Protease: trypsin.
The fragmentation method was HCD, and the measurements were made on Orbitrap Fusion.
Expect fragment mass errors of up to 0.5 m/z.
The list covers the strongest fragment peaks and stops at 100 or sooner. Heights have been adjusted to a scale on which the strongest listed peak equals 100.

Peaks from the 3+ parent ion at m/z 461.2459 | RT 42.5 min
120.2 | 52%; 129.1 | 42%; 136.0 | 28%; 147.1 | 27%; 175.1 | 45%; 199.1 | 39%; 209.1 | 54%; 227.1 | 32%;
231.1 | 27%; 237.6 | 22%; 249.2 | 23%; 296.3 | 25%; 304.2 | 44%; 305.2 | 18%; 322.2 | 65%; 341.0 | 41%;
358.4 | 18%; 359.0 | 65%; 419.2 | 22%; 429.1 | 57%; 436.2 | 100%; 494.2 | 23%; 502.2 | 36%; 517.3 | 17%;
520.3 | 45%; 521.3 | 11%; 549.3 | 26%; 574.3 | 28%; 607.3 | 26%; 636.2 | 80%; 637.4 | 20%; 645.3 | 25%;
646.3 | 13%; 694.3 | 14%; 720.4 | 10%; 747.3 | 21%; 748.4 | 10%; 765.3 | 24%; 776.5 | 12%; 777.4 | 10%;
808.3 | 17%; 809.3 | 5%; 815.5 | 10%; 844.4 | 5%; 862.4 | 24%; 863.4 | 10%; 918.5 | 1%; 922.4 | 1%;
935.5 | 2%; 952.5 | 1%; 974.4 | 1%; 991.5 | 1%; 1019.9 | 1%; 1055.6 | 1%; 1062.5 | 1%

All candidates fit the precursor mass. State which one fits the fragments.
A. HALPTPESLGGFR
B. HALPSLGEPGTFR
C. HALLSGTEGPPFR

(A)
b and y ions with a match: 11 for A, 4 for B and 6 for C.

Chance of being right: 0.99
Peak assignments: 175.1 is y1, 436.2 is y4, 549.3 is y5, 636.2 is y6, 765.3 is y7, 862.4 is y8, 209.1 is b2, 419.2 is b4, 520.3 is b5, 502.2 is b10^2, 747.3 is y7-H2O, 844.4 is y8-H2O, 304.2 is y2-H2O or b3-H2O, 322.2 is y2 or b3, 120.2 is imm(F), 521.3 is b5 iso1, 637.4 is y6 iso1, 748.4 is y7-H2O iso1, 863.4 is y8 iso1